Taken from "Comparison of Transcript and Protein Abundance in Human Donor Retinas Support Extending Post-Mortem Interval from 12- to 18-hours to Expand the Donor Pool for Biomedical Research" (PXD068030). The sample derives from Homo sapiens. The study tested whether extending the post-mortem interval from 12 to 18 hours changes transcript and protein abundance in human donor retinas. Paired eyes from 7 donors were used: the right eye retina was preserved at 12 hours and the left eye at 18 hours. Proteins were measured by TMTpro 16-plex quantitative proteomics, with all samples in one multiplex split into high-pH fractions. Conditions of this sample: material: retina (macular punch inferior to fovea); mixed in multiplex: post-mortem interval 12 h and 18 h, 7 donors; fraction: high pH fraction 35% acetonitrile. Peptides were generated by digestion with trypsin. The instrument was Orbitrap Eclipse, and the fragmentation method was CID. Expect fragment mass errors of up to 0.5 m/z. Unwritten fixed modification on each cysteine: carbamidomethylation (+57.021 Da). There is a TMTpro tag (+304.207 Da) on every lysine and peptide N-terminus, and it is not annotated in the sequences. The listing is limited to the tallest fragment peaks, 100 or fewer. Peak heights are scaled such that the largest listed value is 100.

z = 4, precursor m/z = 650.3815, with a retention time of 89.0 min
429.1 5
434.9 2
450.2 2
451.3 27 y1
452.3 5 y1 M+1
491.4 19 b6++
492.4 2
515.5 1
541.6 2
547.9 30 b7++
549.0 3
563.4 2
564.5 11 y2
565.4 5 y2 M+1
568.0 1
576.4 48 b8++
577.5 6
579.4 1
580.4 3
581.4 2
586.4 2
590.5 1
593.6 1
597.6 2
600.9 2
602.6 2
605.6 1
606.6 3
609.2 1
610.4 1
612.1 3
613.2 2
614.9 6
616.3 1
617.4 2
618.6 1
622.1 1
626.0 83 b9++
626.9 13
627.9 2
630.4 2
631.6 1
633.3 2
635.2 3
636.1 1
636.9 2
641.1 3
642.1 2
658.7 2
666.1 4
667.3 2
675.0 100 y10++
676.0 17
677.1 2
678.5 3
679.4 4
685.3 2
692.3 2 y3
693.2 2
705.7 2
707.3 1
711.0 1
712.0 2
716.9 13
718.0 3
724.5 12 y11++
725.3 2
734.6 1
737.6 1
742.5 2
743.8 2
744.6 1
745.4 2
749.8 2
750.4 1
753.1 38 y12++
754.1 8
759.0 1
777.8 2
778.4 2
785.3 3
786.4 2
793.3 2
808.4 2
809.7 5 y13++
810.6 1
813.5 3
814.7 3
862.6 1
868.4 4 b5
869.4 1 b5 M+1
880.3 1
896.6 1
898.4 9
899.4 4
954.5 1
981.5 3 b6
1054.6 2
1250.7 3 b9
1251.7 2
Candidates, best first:
- TALYDLLGVPSTATQAQIK: 99%
Mods: only the fixed ones; Error: +1.7 ppm; Matched intensity: 64%; Backbone bonds with an ion: 8 of 18; Protein match: DnaJ homolog subfamily C member 30, mitochondrial (DNAJC30, Q96LL9); Species: Homo sapiens; Neutral mass: 2597.497 Da